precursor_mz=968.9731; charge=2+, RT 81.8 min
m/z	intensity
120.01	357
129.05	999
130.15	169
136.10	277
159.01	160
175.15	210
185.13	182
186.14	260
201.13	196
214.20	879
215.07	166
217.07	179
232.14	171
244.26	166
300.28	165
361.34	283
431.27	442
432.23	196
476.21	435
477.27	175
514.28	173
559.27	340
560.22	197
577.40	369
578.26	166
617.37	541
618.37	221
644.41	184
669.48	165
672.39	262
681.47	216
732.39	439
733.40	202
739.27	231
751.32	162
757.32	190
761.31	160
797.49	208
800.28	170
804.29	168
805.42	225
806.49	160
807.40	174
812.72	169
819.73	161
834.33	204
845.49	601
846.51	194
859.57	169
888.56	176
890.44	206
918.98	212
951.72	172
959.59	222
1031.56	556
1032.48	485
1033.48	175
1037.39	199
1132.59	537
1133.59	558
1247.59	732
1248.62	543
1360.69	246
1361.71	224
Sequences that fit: {"[Carbamidomethyl]-VGFDTLDTWLDSVAQGR": "favoured"}
Precursor neutral mass: 1935.932 Da
Fragment matches:
imm. F: 120.01
a1: 129.05
imm. W: 159.01
y1: 175.15
a2: 186.14
b2: 214.20
y2: 232.14
b3: 361.34
y4: 431.27
b4: 476.21
b4 M+1: 477.27
b5-18: 559.27
b5: 577.40
b5 M+1: 578.26
y6: 617.37
y6 M+1: 618.37
b6-18: 672.39
y7: 732.39
y7 M+1: 733.40
b7: 805.42
y8: 845.49
y8 M+1: 846.51
y9: 1031.56
y10: 1132.59
y11: 1247.59
y11 M+1: 1248.62
y12: 1360.69
y12 M+1: 1361.71

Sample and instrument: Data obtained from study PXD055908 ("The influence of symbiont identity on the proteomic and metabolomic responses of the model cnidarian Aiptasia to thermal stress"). The sample derives from Exaiptasia diaphana. Host fraction separated from symbionts by centrifugation, freeze-dried; proteins from metabolite-extraction pellet by filter-aided prep (SDC, reduction, alkylation, trypsin), C18 desalting; nanoLC C18 gradient, Orbitrap Fusion Lumos DDA top-20 HCD, ion-trap MS2. Digestion was done with trypsin. Mass spectrometer: Orbitrap Fusion Lumos. Fragmentation method: HCD. Fragment masses are of low resolution, good to about 0.5 m/z.